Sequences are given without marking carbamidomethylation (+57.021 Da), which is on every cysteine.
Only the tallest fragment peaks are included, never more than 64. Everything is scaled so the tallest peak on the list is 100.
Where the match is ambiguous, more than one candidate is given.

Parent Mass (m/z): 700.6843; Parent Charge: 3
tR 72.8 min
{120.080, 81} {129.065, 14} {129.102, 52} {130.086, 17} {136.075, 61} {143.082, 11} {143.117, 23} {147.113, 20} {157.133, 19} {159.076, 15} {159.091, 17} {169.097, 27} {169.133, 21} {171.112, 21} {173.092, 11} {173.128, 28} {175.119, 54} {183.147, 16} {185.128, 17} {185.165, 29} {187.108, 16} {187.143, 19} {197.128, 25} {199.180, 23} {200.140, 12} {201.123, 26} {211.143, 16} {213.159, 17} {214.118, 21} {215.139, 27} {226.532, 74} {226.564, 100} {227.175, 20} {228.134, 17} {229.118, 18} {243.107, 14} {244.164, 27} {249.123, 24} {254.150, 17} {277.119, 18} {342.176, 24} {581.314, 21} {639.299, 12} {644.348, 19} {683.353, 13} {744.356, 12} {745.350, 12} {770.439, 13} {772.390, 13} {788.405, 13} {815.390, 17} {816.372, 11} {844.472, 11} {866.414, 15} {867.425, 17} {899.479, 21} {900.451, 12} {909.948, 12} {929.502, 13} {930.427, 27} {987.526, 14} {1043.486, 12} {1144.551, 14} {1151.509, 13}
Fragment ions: [(175.119, "y1"), (214.118, "b2"), (342.176, "b3"), (744.356, "y6"), (815.390, "y7"), (866.414, "y8-CH4SO"), (930.427, "y8"), (1043.486, "y9"), (1144.551, "y10")]
Candidates:
  VNQIGTLTETLDAVDM[Oxidation]AHR | 0.90
Mods: oxidation on M16
Measured neutral mass: 2099.031 Da
Residues whose order the peaks leave open: V1-N2, I4-E9, V14-H18

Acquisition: Proteolytic enzyme: trypsin. Instrument for these spectra: Orbitrap Exploris 480.